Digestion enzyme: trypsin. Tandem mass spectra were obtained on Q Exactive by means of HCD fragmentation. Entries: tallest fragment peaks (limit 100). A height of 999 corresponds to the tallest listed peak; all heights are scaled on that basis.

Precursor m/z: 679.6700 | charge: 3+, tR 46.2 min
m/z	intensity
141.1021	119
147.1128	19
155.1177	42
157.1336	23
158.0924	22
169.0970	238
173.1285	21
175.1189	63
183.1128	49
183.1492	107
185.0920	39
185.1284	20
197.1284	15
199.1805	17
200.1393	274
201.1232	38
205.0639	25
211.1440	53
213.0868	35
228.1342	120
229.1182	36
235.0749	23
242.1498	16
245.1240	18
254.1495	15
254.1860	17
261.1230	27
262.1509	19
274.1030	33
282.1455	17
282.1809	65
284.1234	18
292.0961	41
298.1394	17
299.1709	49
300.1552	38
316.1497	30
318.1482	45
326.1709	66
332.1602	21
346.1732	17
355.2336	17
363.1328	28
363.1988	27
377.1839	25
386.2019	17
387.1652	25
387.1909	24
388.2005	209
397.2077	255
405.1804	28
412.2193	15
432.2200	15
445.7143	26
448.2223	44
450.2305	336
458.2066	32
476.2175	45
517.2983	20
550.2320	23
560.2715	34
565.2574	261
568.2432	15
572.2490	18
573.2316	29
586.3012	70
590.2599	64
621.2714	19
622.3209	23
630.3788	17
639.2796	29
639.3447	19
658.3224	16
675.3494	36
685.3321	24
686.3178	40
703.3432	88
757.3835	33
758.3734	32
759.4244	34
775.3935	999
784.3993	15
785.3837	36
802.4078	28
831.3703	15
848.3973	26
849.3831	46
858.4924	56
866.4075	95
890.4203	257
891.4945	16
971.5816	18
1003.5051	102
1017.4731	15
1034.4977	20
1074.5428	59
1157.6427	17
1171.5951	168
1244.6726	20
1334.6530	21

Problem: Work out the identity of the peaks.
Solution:
internal PA-CO: 141.10
internal IA-CO: 157.13
y1-NH3: 158.09
internal PA: 169.10
y1: 175.12
internal PL-CO: 183.15
internal DP-CO: 185.09
internal IA: 185.13
a2: 200.14
internal ID-CO: 201.12
internal M[+15.9949]G: 205.06
internal PL: 211.14
internal DP: 213.09
b2: 228.13
internal ID: 229.12
internal SM[+15.9949]: 235.07
y2-NH3: 245.12
internal YP: 261.12
y2: 262.15
b3-NH3: 282.15
internal PAI: 282.18
internal SM[+15.9949]G: 292.10
internal LDS-H2O: 298.14
b3: 299.17
internal AID: 300.16
internal LDS: 316.15
internal M[+15.9949]GL: 318.15
internal IDP: 326.17
internal YPA: 332.16
y3-NH3: 346.17
internal ASM[+15.9949]G: 363.13
y3: 363.20
b4: 386.20
y7++: 388.20
internal PAID: 397.21
internal SM[+15.9949]GL: 405.18
y4-H2O: 432.22
y8++: 445.71
y4: 450.23
y5: 565.26
b6-H2O: 572.25
b6-NH3: 573.23
y11++: 586.30
b6: 590.26
b7-CH4SO: 639.34
a7: 675.35
b7-H2O: 685.33
b7-NH3: 686.32
b7: 703.34
y7-H2O: 757.38
y7-NH3: 758.37
y7: 775.39
b8-CH4SO: 802.41
b8-H2O: 848.40
b8-NH3: 849.38
b8: 866.41
y8: 890.42
y9: 1003.51
b10-NH3: 1017.47
b10: 1034.50
y10: 1074.54
y11: 1171.60
y12: 1334.65

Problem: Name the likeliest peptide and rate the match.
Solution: NIASM[+15.9949]GLYPAIDPLDSTSR
Certainty: 99%